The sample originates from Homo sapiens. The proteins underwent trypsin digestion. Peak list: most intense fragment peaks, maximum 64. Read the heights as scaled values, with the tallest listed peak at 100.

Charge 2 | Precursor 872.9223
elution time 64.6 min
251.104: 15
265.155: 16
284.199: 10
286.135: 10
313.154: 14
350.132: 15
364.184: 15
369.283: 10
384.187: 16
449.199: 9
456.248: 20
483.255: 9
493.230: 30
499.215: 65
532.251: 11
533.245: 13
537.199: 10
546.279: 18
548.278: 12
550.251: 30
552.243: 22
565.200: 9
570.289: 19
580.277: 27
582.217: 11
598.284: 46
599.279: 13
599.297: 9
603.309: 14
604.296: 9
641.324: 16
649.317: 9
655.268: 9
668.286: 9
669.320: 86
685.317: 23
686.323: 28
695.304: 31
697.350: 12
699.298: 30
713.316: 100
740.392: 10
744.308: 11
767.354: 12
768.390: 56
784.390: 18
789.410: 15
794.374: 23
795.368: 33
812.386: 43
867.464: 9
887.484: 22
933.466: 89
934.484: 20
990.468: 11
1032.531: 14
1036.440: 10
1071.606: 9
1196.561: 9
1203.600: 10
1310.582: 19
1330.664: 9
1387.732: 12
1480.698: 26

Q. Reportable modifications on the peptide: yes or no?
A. No reportable modification.

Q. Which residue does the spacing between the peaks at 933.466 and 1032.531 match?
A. A gap of 99.065 fits valine (V), residue mass 99.068.

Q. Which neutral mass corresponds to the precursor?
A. Using (m/z − 1.00728) × 2, the mass is 1743.830 Da.

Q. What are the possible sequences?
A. SYIEGYVPSQADVAVF
Certainty: firm

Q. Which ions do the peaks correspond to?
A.
265.155: y2
933.466: y9
1032.531: y10
251.104: b2
364.184: b3
493.230: b4
550.251: b5
713.316: b6
812.386: b7
1310.582: b12
1480.698: b14
603.309: y6-H2O
695.304: b6-H2O
794.374: b7-H2O
685.317: a6
784.390: a7
350.132: int. EGY
384.187: int. PSQA
499.215: int. PSQAD
598.284: int. PSQADV

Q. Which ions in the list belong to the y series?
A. y2, y9 and y10.